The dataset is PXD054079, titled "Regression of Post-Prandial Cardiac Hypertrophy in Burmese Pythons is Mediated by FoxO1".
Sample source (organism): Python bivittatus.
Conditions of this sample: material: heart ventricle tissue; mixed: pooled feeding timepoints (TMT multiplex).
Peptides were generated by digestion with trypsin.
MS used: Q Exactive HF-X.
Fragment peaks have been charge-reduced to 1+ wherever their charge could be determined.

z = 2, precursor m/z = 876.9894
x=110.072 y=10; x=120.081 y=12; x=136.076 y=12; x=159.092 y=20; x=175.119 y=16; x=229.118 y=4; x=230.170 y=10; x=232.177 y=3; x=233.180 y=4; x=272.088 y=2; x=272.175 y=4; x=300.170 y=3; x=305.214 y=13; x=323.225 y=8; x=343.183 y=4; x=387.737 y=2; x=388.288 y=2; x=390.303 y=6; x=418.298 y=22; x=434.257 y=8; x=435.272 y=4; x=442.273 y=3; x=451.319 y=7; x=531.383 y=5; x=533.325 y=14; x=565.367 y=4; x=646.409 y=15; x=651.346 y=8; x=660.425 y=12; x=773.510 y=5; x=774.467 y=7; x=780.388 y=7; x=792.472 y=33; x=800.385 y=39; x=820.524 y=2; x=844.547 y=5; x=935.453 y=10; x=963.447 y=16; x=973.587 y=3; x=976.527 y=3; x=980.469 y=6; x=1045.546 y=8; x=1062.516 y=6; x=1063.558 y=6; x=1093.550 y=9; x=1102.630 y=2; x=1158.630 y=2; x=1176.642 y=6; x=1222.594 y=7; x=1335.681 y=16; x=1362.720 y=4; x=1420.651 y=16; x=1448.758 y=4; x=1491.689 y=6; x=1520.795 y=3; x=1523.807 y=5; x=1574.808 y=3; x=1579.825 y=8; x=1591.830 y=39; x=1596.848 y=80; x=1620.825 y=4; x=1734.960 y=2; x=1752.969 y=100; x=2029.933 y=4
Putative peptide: [+304.2071]-LLEIAEESEFLR - secure
Modifications: a TMTpro tag on the N-terminus | Chemical formula: C73[13C]7H130N16[15N]2O25 | Calculated monoisotopic mass: 1751.9630 Da | Bonds covered: 9 of 11 | Order not fixed by the main ion series: S8-E9, F10-L11
Peaks accounted for:
1752.97 precursor
418.30 b1
175.12 y1
963.45 y8-NH3
1335.68 y11
305.21 whole tag
120.08 imm F
660.43 b3
1093.55 y9
651.35 y5
1222.59 y10
780.39 y6
980.47 y8
390.30 a1
531.38 b2
844.55 b5
773.51 b4
435.27 y3
973.59 b6
1102.63 b7